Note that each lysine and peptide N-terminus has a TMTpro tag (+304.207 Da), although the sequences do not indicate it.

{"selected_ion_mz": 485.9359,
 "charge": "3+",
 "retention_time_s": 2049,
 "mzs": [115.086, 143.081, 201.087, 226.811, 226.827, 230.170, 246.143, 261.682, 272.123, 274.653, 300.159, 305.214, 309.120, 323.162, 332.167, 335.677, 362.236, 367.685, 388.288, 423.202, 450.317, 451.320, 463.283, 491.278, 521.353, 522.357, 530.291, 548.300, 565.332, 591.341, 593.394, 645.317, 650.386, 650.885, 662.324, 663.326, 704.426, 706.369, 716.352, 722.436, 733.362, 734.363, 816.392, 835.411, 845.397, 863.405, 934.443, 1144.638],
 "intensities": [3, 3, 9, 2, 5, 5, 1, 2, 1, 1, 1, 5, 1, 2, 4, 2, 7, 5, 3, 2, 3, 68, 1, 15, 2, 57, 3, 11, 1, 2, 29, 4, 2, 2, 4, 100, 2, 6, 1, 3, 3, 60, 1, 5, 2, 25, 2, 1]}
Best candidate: GEGDAEAAK
Match confidence: 99%
Mods: only the fixed ones | Chemical formula: C49[13C]14H104N12[15N]4O22 | Monoisotopic mass: 1454.7862 Da | Error: -0.2 ppm | Explained intensity: 89% | Cleavages seen: 8 of 8 | Neutral mass: 1454.786 Da | Residues whose order the peaks leave open: none
Explained peaks:
ion	m/z
int(AA-CO)	115.086
int(AA)	143.081
int(AE)	201.087
y2 2+	261.682
int(AEA)	272.123
intact tag	305.214
b1	362.236
y1	451.320
a2	463.283
b2	491.278
y2	522.357
b3-H2O	530.291
b3	548.300
y3	593.394
b4-H2O	645.317
b4	663.326
y4-H2O	704.426
a5	706.369
b5-H2O	716.352
y4	722.436
b5	734.363
a6	835.411
b6-H2O	845.397
b6	863.405
b7	934.443

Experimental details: Proteolytic enzyme: trypsin. Spectra were acquired on Orbitrap Fusion Lumos.